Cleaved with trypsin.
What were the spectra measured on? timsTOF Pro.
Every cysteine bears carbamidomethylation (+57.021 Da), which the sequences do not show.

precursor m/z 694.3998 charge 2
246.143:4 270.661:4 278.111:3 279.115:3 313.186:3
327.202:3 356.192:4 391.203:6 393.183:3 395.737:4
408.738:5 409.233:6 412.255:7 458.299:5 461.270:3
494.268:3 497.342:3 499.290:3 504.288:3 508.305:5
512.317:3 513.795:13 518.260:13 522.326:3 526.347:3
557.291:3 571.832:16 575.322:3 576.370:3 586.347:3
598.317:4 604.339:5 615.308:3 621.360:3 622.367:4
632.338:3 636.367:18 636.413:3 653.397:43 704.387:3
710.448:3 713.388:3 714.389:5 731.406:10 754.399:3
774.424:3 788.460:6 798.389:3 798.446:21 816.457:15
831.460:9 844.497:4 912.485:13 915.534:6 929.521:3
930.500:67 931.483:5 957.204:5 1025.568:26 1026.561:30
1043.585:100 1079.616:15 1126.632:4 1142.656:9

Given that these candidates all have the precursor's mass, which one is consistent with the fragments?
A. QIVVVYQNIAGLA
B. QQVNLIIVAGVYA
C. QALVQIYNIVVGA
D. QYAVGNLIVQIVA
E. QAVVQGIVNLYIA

Which one? C, QALVQIYNIVVGA. Tally of matched b and y ions: 0 for A, 1 for B, 9 for C, 0 for D and 0 for E.

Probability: 99%
Fragment matches: y3 = 246.143, YN internal = 278.111, b3 = 313.186, y4-H2O = 327.202, b4 = 412.255, y5 = 458.299, b6-NH3 = 636.367, b6 = 653.397, a7 = 788.460, b7-H2O = 798.446, b7 = 816.457, y8-NH3 = 831.460, b8-H2O = 912.485, b8 = 930.500, b9-H2O = 1025.568, b9-NH3 = 1026.561, b9 = 1043.585, b10 = 1142.656